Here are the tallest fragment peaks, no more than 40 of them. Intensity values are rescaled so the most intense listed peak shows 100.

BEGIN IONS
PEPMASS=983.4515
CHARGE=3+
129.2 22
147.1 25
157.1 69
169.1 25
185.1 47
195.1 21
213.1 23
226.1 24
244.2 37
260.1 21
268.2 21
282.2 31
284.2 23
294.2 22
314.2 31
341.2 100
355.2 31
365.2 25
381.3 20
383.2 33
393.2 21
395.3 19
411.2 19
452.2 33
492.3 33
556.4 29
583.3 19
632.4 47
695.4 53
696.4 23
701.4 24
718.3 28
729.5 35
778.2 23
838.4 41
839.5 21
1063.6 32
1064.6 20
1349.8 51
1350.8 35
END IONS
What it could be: not identified
Neutral mass: 2947.333 Da

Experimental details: Sample source (organism): Mus musculus. Measurements were performed with Orbitrap Fusion Lumos as the instrument. Fragments were measured at unit resolution, so match them within 0.5 m/z.